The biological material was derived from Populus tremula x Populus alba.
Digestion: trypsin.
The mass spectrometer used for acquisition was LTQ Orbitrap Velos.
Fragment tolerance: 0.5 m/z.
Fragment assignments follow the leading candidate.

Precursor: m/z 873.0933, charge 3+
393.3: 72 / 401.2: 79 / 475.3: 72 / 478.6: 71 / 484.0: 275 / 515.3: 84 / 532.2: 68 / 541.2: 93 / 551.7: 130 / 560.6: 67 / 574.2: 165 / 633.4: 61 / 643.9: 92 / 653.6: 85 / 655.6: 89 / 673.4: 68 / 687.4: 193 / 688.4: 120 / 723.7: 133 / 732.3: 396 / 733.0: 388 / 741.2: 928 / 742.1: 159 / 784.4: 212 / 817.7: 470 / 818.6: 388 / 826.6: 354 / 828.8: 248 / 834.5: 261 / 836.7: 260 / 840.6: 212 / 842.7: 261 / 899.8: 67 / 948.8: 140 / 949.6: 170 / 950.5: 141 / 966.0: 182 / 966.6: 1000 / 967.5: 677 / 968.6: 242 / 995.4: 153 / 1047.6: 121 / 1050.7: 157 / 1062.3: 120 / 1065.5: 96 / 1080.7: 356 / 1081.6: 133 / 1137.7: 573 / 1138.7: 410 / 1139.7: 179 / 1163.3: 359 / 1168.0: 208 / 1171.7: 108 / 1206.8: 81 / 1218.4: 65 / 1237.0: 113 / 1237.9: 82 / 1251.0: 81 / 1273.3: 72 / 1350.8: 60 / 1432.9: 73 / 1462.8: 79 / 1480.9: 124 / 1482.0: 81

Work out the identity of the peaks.
393.3 y3 +VFK
653.6 y5 +FL
966.6 y8 +PDT
484.0 y8(2+)
1080.7 y9 +N
1480.9 y13
741.2 y13(2+)
784.4 y14(2+) +S
966.0 y17(2+) +FDT
574.2 b6
687.4 b7 +L
834.5 b8 +F
949.6 b9 +D
1050.7 b10 +T
1137.7 b11 +S
826.6 b16(2+)
1462.8 y13-18
1432.9 b14-18
817.7 b16-18(2+)
1047.6 b20-18(2+)
967.5 y8 13C
1081.6 y9 13C
1138.7 b11 13C
1482.0 y13 13C

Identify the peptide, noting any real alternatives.
1) KSSGDVLFDTSPDTSNPDTFLVFK: 0.99

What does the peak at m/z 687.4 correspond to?
m/z 687.4, ion b7, the first 7 residues (KSSGDVL), charge 1+.

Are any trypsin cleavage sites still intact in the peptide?
1 skipped, after K1.